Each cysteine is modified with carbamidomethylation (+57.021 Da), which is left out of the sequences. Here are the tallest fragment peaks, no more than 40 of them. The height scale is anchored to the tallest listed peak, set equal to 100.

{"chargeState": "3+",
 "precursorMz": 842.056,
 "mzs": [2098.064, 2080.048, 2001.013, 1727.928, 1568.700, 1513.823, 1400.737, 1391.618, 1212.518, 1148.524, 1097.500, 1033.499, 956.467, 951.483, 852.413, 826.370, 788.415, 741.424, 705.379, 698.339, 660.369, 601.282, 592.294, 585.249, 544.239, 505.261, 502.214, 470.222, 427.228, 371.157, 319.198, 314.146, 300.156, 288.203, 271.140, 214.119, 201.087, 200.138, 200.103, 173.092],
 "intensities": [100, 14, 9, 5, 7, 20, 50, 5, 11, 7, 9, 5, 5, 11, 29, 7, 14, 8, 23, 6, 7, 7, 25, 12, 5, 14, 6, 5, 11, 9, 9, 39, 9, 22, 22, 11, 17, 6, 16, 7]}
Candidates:
1. AEVSDVGNAVLDGADCVM[+15.9949]LSGETAK, probability 85%
2. anything else, probability 15%
Modifications: oxidation on M18; Molecular formula: C102H170N28O42S2; Bonds covered: 10 of 24; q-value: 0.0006; Neutral mass: 2523.146 Da; Residues the ladder does not order: A1-E2, S4-D5, G7-C16, G21-E22, T23-K25
Marked peaks: 173.09 a_2; 200.14 y_2-H2O; 201.09 b_2; 271.14 int(VGN); 300.16 b_3; 319.20 y_3; 502.21 b_5; 505.26 y_5; 592.29 y_6; 601.28 b_6; 705.38 y_7; 788.42 y_8-CH4SO; 852.41 y_8; 951.48 y_9

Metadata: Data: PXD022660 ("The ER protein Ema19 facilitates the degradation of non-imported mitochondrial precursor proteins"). The study's record names Chlamydomonas reinhardtii and Saccharomyces cerevisiae. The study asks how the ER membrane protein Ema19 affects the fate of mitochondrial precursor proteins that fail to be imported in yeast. Sample details: material: cell lysate; medium: full medium with 2% glucose; extract: GFP-Trap co-immunoprecipitation, on-bead tryptic digest. Proteins were proteolysed with trypsin. MS/MS acquired on Q Exactive HF. The software merged each recognised isotope cluster into one peak at charge 1.